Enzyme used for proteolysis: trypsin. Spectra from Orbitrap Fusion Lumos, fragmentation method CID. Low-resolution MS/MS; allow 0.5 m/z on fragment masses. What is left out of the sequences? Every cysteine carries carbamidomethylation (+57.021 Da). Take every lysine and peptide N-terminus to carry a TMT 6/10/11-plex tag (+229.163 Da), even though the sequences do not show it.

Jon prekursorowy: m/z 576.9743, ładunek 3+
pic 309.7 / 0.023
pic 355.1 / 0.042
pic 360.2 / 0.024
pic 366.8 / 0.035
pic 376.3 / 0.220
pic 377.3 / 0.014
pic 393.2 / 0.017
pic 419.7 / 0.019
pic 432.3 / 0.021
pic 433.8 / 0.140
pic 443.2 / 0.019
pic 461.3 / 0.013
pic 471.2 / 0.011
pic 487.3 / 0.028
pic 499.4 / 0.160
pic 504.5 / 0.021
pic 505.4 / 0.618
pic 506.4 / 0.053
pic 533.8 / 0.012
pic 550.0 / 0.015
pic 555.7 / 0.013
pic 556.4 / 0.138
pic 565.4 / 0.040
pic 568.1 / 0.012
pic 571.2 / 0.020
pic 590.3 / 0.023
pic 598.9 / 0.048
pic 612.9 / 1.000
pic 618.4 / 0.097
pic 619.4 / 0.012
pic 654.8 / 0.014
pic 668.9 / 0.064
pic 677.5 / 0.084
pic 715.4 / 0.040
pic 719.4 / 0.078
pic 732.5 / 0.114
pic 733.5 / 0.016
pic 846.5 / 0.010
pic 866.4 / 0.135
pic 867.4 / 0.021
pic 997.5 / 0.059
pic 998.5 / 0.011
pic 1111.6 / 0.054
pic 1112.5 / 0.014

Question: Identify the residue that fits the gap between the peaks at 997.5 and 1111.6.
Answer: It works out to 114.1, which fits asparagine (N) (residue mass 114.0).

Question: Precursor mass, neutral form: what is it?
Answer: Evaluating 3 × (m/z − 1.00728) gives 1727.901 Da.

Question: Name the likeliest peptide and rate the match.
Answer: NVEM[Oxidation]FMNIEK, probability 99%

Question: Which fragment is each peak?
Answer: [(309.7, "y3++"), (360.2, "b4++"), (366.8, "y4++"), (376.3, "y1+"), (377.3, "y1+ M+1"), (432.3, "y5++"), (433.8, "b5++"), (487.3, "y2-H2O+"), (499.4, "b6++"), (505.4, "y2+"), (506.4, "y2+ M+1"), (556.4, "b7++"), (612.9, "b8++"), (618.4, "y3+"), (619.4, "y3+ M+1"), (677.5, "b9++"), (715.4, "y4-NH3+"), (719.4, "b4+"), (732.5, "y4+"), (733.5, "y4+ M+1"), (866.4, "b5+"), (867.4, "b5+ M+1"), (997.5, "b6+"), (998.5, "b6+ M+1"), (1111.6, "b7+"), (1112.5, "b7+ M+1")]

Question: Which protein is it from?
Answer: SWI/SNF complex subunit SMARCC1 (SMARCC1, Q92922), residues 148 to 157.

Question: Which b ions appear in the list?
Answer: b4, b5, b6, b7, b8 and b9.

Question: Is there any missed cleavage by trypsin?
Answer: Zero missed sites.

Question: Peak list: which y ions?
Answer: y1, y2, y3, y4 and y5.